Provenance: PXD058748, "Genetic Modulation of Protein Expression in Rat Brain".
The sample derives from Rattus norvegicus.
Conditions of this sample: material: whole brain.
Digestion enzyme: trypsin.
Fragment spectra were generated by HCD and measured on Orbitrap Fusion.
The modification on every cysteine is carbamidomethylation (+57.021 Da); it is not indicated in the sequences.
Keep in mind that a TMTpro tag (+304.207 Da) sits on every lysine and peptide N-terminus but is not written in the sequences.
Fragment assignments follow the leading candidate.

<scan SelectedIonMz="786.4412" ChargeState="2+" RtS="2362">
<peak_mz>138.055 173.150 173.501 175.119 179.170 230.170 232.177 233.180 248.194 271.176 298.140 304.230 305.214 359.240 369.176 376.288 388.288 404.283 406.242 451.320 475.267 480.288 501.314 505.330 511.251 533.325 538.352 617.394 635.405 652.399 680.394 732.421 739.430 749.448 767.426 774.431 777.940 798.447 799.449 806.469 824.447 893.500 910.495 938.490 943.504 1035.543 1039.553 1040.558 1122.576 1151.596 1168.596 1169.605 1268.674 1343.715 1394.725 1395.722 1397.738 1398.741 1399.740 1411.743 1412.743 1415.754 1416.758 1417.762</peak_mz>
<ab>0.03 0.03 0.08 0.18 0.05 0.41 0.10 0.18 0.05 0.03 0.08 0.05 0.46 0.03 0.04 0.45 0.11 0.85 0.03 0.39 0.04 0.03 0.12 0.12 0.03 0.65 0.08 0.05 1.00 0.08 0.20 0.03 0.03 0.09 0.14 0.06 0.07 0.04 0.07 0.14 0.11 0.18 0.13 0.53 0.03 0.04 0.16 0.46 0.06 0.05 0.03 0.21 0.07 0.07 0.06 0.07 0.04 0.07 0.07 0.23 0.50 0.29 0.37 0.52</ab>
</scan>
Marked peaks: {"y(1)": 175.119, "y(3)": 359.240, "y(5)": 501.314, "y(8)": 798.447, "y(11)": 1039.553, "y(12)": 1168.596, "b(1)": 404.283, "b(2)": 533.325, "b(5)": 774.431, "y(2)-NH3": 271.176, "a(1)": 376.288, "a(2)": 505.330, "int. PAE": 298.140, "int. PAEA": 369.176, "int. PAEAAA": 511.251, "tag ion": 305.214}
First choice: VEPGSPAEAAALR [0.99]
Formula: C62[13C]7H115N17[15N]2O22
Calculated monoisotopic mass: 1570.8640 Da
Share of listed intensity explained: 30%
Protein: Na(+)/H(+) exchange regulatory cofactor NHE-RF2 (Nherf2, Q920G2)
Protein's organism: Rattus norvegicus
Measured neutral mass: 1570.868 Da
Order not shown by the fragments: P3-S5, P6-E8, A11-L12
Probably co-isolated: VEFSGNPSK (2+), giving y(1) 451.320, y(2) 538.352, y(3) 635.405, b(3) 680.394, y(4) 749.448, b(4) 767.426, y(5) 806.469, b(5) 824.447, y(6) 893.500, b(6) 938.490, b(7) 1035.543, b(8) 1122.576, y(8) 1169.605